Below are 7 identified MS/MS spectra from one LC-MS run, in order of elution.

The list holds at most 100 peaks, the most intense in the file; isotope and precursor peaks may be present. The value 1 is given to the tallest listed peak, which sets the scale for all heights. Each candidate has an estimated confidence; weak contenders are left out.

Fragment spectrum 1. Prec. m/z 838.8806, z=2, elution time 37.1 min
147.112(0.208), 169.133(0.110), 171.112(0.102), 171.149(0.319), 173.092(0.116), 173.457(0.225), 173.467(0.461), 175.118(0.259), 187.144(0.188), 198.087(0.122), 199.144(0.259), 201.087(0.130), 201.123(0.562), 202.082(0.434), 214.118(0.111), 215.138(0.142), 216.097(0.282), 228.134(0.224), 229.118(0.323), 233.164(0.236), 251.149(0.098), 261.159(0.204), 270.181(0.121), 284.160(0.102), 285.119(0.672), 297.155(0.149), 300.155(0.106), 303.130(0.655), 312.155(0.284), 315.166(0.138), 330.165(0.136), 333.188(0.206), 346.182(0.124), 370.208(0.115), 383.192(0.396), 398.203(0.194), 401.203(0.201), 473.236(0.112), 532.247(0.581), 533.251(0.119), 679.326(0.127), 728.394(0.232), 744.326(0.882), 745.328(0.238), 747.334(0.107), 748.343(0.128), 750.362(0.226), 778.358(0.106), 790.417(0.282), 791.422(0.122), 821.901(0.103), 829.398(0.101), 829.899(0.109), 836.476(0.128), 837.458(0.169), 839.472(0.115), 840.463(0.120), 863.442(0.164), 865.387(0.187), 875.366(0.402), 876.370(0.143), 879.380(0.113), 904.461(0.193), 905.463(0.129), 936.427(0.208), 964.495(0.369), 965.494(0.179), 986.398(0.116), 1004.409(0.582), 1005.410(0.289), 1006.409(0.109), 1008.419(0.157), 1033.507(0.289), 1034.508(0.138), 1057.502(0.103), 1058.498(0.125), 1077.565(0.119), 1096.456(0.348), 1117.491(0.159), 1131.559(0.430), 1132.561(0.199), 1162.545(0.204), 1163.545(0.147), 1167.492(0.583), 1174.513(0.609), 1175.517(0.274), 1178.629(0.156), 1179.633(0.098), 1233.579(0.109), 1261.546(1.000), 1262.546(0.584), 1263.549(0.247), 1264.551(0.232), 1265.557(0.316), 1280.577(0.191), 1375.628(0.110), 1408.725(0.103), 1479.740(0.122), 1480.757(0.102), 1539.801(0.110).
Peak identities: 175.118 = y1, 202.082 = b2, 285.119 = b3-H2O, 300.155 = internal GIE, 303.130 = b3, 346.182 = y3, 398.203 = b4-H2O, 532.247 = y5, 533.251 = y5 13C, 744.326 = y7, 745.328 = y7 13C, 875.366 = y8, 876.370 = y8 13C, 986.398 = y9-H2O, 1004.409 = y9, 1005.410 = y9 13C, 1006.409 = y9 13C2, 1117.491 = y10, 1174.513 = y11, 1175.517 = y11 13C, 1261.546 = y12, 1262.546 = y12 13C, 1263.549 = y12 13C2, 1264.551 = y12 13C3
Suggested sequence: SNTISGIEMPDGENGR
Assignment confidence: 99%
Calculated monoisotopic mass: 1675.7472 Da | Error: -0.3 ppm | Backbone bonds with an ion: 11 of 15

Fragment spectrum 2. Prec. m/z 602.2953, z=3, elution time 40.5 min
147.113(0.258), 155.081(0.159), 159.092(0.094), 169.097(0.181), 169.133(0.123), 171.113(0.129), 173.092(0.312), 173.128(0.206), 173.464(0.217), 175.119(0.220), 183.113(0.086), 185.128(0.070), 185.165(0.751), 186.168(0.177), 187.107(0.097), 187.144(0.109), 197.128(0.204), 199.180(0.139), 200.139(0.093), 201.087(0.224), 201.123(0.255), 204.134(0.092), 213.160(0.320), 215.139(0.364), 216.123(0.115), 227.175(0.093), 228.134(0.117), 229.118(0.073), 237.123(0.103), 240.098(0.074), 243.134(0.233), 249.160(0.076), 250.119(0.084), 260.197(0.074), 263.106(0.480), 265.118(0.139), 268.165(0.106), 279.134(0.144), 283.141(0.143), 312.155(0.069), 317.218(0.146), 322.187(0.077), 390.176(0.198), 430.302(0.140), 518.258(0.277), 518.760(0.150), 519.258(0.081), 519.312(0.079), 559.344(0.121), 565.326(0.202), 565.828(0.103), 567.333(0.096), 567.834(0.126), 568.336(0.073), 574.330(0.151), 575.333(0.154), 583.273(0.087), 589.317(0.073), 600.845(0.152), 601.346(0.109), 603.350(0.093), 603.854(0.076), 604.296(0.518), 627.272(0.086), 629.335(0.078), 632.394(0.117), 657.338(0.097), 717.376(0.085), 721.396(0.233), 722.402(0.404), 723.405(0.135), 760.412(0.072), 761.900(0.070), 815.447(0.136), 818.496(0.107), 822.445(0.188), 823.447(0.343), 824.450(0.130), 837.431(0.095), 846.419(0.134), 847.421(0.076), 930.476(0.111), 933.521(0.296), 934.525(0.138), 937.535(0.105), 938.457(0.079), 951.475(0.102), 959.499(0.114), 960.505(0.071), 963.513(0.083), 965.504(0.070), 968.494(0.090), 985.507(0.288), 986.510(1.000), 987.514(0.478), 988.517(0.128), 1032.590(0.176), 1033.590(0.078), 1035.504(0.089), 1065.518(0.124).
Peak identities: 147.113 = y1, 173.092 = a2, 201.087 = b2, 260.197 = y2, 317.218 = y3, 430.302 = y4, 559.344 = y5, 627.272 = b7, 722.402 = y6, 723.405 = y6 13C, 837.431 = y7, 951.475 = y8, 1065.518 = y9
Suggested sequence: AESGPGQINNDYELGIK
Assignment confidence: 90%
Calculated monoisotopic mass: 1803.8639 Da | Error: +0.1 ppm | Backbone bonds with an ion: 11 of 16

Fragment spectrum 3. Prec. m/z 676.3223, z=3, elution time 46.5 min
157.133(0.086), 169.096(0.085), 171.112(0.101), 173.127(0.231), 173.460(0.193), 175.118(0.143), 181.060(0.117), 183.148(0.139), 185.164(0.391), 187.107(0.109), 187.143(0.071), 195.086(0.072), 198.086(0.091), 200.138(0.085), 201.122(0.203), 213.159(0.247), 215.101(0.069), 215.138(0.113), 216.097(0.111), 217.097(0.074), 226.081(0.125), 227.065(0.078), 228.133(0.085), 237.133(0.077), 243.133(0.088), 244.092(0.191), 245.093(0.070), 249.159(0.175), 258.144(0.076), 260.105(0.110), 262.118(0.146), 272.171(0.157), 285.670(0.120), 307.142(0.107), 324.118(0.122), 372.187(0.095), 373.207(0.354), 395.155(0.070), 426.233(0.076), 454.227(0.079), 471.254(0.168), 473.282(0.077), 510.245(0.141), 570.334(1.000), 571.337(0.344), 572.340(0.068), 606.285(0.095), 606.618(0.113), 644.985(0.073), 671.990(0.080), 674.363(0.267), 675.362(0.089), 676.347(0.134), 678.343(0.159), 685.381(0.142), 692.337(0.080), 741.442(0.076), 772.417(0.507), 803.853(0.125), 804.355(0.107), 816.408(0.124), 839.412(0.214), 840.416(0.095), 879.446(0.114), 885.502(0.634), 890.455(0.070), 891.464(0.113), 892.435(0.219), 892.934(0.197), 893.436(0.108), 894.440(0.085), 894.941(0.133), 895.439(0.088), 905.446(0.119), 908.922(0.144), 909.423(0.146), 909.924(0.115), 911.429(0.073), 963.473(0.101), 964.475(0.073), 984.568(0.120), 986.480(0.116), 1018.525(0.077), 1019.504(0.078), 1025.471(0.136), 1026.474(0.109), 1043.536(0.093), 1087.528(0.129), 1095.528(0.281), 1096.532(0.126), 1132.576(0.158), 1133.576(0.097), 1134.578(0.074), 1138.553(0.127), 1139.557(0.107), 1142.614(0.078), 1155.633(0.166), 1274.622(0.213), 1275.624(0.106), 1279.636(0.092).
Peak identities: 187.107 = y3++, 216.097 = a2, 226.081 = b2-H2O, 227.065 = b2-NH3, 244.092 = b2, 245.093 = b2 13C, 258.144 = y2-H2O, 324.118 = b3-NH3, 373.207 = y3, 395.155 = b4-NH3, 816.408 = y7, 892.435 = y16++, 892.934 = y16++ 13C, 893.436 = y16++ 13C2, 963.473 = y8, 964.475 = y8 13C, 1274.622 = y11, 1275.624 = y11 13C
Suggested sequence: QDPAFGHPDVFSENLPEK
Assignment confidence: 90%
Calculated monoisotopic mass: 2025.9432 Da | Error: +0.9 ppm | Backbone bonds with an ion: 5 of 17

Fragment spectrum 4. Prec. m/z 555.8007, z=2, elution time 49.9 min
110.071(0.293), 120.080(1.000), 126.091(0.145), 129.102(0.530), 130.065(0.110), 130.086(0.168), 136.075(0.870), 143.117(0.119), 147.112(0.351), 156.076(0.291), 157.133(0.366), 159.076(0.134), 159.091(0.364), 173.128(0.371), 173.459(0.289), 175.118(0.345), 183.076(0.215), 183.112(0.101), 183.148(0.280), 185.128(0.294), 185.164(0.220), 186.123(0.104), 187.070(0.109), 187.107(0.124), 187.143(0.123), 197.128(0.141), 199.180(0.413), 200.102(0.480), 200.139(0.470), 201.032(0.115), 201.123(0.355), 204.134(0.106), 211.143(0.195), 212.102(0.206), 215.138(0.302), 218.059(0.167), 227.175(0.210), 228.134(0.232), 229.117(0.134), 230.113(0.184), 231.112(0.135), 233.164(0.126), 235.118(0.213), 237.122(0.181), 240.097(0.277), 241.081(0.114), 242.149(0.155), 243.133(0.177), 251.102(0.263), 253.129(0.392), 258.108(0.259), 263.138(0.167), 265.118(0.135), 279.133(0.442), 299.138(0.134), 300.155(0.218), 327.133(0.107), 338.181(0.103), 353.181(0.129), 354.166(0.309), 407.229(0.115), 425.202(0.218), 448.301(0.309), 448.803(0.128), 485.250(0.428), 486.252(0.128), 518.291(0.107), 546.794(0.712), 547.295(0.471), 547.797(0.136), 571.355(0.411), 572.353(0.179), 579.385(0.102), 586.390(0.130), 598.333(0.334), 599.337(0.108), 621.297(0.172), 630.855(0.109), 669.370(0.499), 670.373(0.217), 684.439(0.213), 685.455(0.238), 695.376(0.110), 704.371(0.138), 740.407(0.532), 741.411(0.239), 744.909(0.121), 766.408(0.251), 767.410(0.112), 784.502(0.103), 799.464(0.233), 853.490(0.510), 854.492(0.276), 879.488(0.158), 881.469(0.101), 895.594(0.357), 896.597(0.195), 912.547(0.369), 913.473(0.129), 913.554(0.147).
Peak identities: 120.080 = Imm-F, 136.075 = Imm-Y, 175.118 = y1, 230.113 = a2, 240.097 = b2-H2O, 241.081 = b2-NH3, 258.108 = b2, 338.181 = y2, 353.181 = b3-H2O, 354.166 = b3-NH3, 425.202 = b4-NH3, 485.250 = y3, 486.252 = y3 13C, 546.794 = precursor-H2O++, 547.295 = precursor-H2O++ 13C, 547.797 = precursor-H2O++ 13C2, 598.333 = y4, 599.337 = y4 13C, 669.370 = y5, 670.373 = y5 13C, 740.407 = y6, 741.411 = y6 13C, 853.490 = y7, 854.492 = y7 13C
Suggested sequence: EQLAAIFYR
Assignment confidence: 99%
Calculated monoisotopic mass: 1109.5869 Da | Error: -0.1 ppm | Backbone bonds with an ion: 7 of 8

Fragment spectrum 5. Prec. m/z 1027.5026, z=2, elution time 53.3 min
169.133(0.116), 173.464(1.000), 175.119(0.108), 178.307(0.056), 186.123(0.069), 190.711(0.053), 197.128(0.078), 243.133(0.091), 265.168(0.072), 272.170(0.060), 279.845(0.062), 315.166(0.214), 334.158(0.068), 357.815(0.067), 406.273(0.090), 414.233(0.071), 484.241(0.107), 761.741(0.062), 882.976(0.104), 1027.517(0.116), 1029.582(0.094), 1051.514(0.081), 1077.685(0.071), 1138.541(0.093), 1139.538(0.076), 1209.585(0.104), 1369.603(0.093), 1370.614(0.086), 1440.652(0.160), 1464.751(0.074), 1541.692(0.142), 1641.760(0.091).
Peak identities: 175.119 = y1, 315.166 = b3, 414.233 = b4, 1051.514 = y10, 1138.541 = y11, 1139.538 = y11 13C, 1209.585 = y12, 1369.603 = y13, 1370.614 = y13 13C, 1440.652 = y14, 1541.692 = y15
Suggested sequence: SINVVTAC[Carbamidomethyl]ASGTNSIGEAFR
Assignment confidence: 90%
Calculated monoisotopic mass: 2052.9899 Da | Error: +0.4 ppm | Backbone bonds with an ion: 9 of 19

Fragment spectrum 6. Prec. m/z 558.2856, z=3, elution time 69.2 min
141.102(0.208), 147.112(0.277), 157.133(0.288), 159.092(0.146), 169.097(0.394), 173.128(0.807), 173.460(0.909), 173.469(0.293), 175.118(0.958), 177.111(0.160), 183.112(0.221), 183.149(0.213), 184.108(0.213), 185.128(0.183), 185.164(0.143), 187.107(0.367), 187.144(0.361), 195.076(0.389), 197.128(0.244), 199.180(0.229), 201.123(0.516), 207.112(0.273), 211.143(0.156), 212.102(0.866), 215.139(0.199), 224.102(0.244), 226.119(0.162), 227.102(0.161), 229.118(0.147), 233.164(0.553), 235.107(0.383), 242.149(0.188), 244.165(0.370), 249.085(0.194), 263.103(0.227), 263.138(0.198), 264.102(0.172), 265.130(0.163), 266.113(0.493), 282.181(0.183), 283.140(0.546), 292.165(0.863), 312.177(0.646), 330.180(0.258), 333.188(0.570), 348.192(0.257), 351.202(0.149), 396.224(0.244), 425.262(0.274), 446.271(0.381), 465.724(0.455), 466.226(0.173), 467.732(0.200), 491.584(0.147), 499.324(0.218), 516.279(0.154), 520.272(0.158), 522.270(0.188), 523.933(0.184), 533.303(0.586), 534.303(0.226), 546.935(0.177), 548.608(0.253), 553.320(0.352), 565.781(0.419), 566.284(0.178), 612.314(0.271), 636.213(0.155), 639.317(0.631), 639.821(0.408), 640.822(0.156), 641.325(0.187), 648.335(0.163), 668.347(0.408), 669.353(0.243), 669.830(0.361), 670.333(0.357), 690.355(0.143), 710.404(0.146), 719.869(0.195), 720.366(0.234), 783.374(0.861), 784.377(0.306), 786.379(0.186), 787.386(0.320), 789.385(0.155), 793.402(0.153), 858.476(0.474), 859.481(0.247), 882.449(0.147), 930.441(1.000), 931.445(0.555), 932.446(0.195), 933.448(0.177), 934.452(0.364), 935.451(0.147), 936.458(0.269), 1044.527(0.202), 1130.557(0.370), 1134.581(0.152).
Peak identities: 175.118 = y1, 184.108 = a2, 195.076 = b2-NH3, 212.102 = b2, 265.130 = b3-H2O, 266.113 = b3-NH3, 282.181 = internal PAI, 283.140 = b3, 312.177 = y2, 330.180 = internal IFS-H2O, 348.192 = internal IFS, 396.224 = b4, 425.262 = y3, 465.724 = y7++, 466.226 = y7++ 13C, 516.279 = internal PAIFS, 520.272 = y13+++, 522.270 = y8++, 553.320 = y4, 565.781 = y9++, 566.284 = y9++ 13C, 612.314 = b6-H2O, 639.317 = y10++, 639.821 = y10++ 13C, 668.347 = y5, 669.353 = y5 13C, 783.374 = y6, 784.377 = y6 13C, 930.441 = y7, 931.445 = y7 13C, 932.446 = y7 13C2, 933.448 = y7 13C3, 1130.557 = y9
Suggested sequence: NPAIFSIFDDQLHR
Assignment confidence: 99%
Calculated monoisotopic mass: 1671.8369 Da | Error: -1.2 ppm | Backbone bonds with an ion: 13 of 13

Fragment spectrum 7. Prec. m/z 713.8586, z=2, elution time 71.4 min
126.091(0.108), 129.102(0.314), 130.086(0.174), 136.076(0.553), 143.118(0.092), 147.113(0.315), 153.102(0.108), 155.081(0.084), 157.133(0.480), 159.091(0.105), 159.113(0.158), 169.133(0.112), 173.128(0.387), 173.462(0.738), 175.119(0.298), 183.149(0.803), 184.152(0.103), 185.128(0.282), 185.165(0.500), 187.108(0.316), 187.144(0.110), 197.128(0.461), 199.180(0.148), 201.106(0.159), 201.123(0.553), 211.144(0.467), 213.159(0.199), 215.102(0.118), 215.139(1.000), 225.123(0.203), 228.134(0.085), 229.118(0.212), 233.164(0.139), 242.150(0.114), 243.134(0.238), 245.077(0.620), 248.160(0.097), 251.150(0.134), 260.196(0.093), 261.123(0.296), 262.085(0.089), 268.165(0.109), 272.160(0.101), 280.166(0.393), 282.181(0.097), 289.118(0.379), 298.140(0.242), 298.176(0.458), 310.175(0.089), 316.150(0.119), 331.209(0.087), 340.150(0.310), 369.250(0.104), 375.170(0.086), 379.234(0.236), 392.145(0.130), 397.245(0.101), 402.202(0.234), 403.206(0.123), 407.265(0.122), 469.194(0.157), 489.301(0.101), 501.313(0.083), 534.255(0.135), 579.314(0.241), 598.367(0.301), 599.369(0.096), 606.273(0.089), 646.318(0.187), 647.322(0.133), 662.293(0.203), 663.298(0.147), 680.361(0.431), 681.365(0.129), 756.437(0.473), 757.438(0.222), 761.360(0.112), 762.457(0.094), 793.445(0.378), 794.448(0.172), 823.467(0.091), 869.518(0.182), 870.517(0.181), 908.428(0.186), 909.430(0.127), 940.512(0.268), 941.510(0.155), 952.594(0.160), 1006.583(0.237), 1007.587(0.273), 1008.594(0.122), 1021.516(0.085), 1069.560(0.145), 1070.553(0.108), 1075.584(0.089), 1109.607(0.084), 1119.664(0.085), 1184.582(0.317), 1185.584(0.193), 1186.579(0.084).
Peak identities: 129.102 = y1-H2O, 130.086 = y1-NH3, 147.113 = y1, 215.139 = a2, 225.123 = b2-H2O, 243.134 = b2, 260.196 = y2, 272.160 = internal LTG, 340.150 = b3-H2O, 392.145 = internal DEF, 407.265 = y3, 469.194 = b4-H2O, 579.314 = y5, 680.361 = y6, 681.365 = y6 13C, 793.445 = y7, 794.448 = y7 13C, 940.512 = y8, 941.510 = y8 13C, 1069.560 = y9, 1184.582 = y10, 1185.584 = y10 13C, 1186.579 = y10 13C2
Suggested sequence: EIDEFLTGDFIK
Assignment confidence: 99%
Calculated monoisotopic mass: 1425.7028 Da | Error: -0.1 ppm | Backbone bonds with an ion: 9 of 11

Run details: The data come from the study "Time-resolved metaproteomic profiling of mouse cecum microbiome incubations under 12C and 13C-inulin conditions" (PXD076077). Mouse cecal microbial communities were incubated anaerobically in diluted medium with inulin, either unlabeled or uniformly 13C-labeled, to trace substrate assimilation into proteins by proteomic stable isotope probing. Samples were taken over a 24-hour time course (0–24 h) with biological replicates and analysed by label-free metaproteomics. Digestion of the proteins employed trypsin. Spectra were recorded on Orbitrap Fusion using HCD fragmentation.